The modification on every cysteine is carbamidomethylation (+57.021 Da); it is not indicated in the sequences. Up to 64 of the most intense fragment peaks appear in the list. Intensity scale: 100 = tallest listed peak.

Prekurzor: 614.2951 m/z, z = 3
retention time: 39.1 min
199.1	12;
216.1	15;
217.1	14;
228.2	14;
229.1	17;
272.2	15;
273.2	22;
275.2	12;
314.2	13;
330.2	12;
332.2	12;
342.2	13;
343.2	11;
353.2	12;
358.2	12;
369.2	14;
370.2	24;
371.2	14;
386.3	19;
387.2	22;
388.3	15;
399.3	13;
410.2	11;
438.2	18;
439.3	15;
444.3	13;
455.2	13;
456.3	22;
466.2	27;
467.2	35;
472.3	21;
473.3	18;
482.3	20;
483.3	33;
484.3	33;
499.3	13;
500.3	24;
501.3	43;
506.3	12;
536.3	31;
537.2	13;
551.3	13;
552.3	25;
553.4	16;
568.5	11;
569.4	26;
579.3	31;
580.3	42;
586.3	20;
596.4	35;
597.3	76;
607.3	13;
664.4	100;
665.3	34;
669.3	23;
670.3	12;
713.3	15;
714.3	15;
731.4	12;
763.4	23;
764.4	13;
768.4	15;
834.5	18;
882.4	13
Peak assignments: 275.2 y3 +AGK; 536.3 y5 +FN; 607.3 y6 +A; 664.4 y7 +G; 763.4 y8 +V; 834.5 y9 +A; 482.3 y10 2+ +E; 332.2 b3 +DTD; 731.4 b7; 199.1 b2-H2O; 314.2 b3-H2O; 714.3 b7-NH3; 580.3 b11-H2O 2+; 537.2 y5 isotope; 665.3 y7 isotope; 764.4 y8 isotope
Putative peptide: DTDLNTAFEAVGAFNAGK (firm)
PTMs: none
Theoretical neutral mass: 1839.8639 Da
Bond coverage: 9 of 17
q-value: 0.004
Measured neutral mass: 1839.863 Da

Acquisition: Pooled cell aggregates bead-beaten, 30 kDa filter washed, FASP with DTT/iodoacetamide and trypsin; nanoLC C18 30 min gradient, Orbitrap Fusion Lumos positive ESI data-dependent acquisition, label-free. Experimental condition: organism: enrichment culture (Acetobacterium wieringae and Comamonas sp.); material: cells; medium: H2/bicarbonate minimal medium; treatment: isoprene; time: 10 days. Digestion was done with trypsin. The mass spectrometer used was Orbitrap Fusion Lumos, with HCD as the fragmentation method. MS2 resolution: low (0.5 m/z tolerance).